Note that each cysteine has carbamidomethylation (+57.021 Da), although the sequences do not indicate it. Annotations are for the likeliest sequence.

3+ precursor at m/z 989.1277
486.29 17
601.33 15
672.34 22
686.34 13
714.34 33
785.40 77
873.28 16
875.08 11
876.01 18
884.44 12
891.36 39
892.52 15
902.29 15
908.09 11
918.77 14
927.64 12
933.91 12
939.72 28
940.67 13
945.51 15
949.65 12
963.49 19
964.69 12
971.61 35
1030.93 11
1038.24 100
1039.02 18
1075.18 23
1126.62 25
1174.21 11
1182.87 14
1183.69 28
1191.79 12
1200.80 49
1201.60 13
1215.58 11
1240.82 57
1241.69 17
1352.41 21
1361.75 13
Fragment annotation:
mz,ion
486.29,y5
601.33,y6
945.51,y9
876.01,y17^2+
1038.24,y21^2+
1200.80,y24^2+
891.36,b8
1215.58,b12
918.77,b18^2+
1075.18,b21^2+
1182.87,b23^2+
1240.82,b24^2+
1191.79,y24-H2O^2+
873.28,b8-H2O
1174.21,b23-H2O^2+
892.52,b8 iso1
Peptide call: DESSFPDIPGAVSAN(deam)M(ox)TVKGQSEDPGSLL, 75% / DESSFPDIPGAVSANM(ox)TVKGQ(deam)SEDPGSLL, 5%
Localization is not certain.

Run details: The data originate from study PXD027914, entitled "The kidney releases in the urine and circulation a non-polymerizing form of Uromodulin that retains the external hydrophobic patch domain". The biological material was derived from Homo sapiens. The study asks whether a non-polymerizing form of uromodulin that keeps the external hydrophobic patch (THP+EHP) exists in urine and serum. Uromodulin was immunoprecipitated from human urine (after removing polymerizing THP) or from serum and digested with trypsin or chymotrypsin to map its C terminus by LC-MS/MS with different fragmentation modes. Recorded for this sample: method: Orbitrap Fusion Lumos, chymotrypsin digest, CID. Enzyme used for proteolysis: chymotrypsin. Dissociation method: CID. MS2 resolution: low (0.5 m/z tolerance).